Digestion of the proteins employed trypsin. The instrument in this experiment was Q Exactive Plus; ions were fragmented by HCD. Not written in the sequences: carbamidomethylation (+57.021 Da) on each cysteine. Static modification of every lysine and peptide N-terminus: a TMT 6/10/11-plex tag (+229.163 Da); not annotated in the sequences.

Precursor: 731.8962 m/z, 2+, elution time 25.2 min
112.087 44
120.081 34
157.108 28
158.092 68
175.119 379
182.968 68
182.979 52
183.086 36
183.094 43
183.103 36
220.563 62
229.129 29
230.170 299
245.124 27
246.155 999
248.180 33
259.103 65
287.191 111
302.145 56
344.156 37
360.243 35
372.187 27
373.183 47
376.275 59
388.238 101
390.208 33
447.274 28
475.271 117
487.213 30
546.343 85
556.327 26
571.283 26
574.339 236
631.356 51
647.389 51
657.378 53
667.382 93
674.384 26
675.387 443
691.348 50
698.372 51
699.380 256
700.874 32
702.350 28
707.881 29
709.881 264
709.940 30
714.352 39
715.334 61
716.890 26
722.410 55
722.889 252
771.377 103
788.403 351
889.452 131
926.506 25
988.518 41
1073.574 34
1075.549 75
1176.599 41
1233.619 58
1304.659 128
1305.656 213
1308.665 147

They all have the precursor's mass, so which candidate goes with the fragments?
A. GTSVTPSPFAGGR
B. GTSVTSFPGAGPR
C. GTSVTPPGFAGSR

Choice C, GTSVTPPGFAGSR. Matches (b and y ions) = 12 for A, 11 for B and 15 for C.

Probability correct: 0.99
Peak identities:
- imm(R-NH3), 112.087
- imm(F), 120.081
- y1-H2O, 157.108
- y1-NH3, 158.092
- y1, 175.119
- cleaved tag, 230.170
- y2-NH3, 245.124
- b1, 287.191
- y3-NH3, 302.145
- a2, 360.243
- y4-NH3, 373.183
- b2, 388.238
- y4, 390.208
- a3, 447.274
- b3, 475.271
- a4, 546.343
- b4-H2O, 556.327
- b4, 574.339
- a5, 647.389
- b5-H2O, 657.378
- b5, 675.387
- y7, 691.348
- precursor-H2O 2+, 722.889
- y8-NH3, 771.377
- y8, 788.403
- y9, 889.452
- b8, 926.506
- y10, 988.518
- b9, 1073.574
- y11, 1075.549
- y12, 1176.599